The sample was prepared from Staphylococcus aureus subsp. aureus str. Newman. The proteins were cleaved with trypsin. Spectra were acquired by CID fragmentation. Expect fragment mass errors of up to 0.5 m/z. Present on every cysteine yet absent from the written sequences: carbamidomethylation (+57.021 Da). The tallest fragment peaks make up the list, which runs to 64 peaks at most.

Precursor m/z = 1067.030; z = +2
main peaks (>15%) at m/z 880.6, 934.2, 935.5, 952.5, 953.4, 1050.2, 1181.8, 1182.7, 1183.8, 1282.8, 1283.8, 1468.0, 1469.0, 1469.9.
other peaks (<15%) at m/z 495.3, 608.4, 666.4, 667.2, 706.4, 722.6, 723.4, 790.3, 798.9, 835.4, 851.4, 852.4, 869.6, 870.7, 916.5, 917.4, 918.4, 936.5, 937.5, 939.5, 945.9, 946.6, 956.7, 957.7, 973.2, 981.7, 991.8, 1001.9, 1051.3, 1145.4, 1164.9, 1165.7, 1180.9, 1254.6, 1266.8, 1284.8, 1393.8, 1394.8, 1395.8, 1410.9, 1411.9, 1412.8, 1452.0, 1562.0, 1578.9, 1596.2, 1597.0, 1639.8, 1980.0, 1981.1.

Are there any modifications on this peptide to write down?
Yes, the peptide has a heavy SILAC label on K18.

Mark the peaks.
y4 (495.3) | y5 +I (608.4) | y6 +N (722.6) | y7 +F (869.6) | y8 +S (956.7) | y10 +PQ (1181.8) | y11 +T (1282.8) | y12 +Q (1410.9) | y13 +G (1468.0) | b5 (666.4) | b6 +G (723.4) | b7 +Q (851.4) | b8 +T (952.5) | b12 (1411.9) | y14-NH3 (1578.9) | b6-NH3 (706.4) | b8-NH3 (935.5) | b12-NH3 (1394.8) | b8-NH3 iso1 (936.5) | b12-NH3 iso1 (1395.8) | b12 iso1 (1412.8)

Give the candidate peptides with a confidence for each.
NEMYQGQTPQSFNINLLK[Label:13C(6)15N(2)]
Certainty: very strong

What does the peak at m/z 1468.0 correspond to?
The ion y13 gives the peak at m/z 1468.0; it corresponds to the last 13 residues (GQTPQSFNINLLK), charge 1+.